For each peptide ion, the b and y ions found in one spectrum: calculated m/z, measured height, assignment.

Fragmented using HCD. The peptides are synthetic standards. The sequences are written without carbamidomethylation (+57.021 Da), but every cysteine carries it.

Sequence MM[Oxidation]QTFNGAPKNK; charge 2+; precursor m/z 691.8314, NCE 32
1104.580 | 390 y10
976.521 | 370 y9
875.473 | 330 y8
728.405 | 250 y7
626.311 | 160 y11^2
614.362 | 220 y6
557.341 | 70 y5
508.189 | 90 b4
486.303 | 1000 y4
407.142 | 180 b3
389.251 | 70 y3
279.083 | 470 b2
261.156 | 280 y2
147.113 | 240 y1

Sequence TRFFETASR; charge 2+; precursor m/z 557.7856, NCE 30
940.452 | 310 b8
857.415 | 1000 y7
853.420 | 270 b7
782.383 | 140 b6
710.347 | 360 y6
681.336 | 370 b5
563.278 | 230 y5
552.293 | 60 b4
507.262 | 140 y8^2
434.236 | 510 y4
391.695 | 20 b6^2
333.188 | 70 y3
262.151 | 60 y2
258.156 | 240 b2
175.119 | 460 y1

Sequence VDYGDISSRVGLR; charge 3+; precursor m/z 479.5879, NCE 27
669.344 | 710 y12^2
611.831 | 1000 y11^2
530.299 | 320 y10^2
501.788 | 60 y9^2
444.275 | 130 y8^2
387.733 | 30 y7^2
215.103 | 120 b2
175.119 | 10 y1

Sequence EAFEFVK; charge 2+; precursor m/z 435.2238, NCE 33
740.398 | 100 y6
669.361 | 590 y5
522.292 | 850 y4
393.250 | 780 y3
348.155 | 110 b3
335.184 | 200 y5^2
246.181 | 610 y2
147.113 | 1000 y1

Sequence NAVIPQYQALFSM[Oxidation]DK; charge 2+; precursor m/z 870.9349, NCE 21
1456.714 | 140 y12
1343.630 | 1000 y11
1246.577 | 20 y10
1245.663 | 10 b11
1118.519 | 20 y9
955.455 | 20 y8
827.397 | 30 y7
786.414 | 10 b7
778.395 | 30 y13^2
756.360 | 10 y6
728.861 | 160 y12^2
672.319 | 440 y11^2
643.276 | 30 y5
496.207 | 40 y4
398.240 | 520 b4
285.156 | 840 b3
186.087 | 70 b2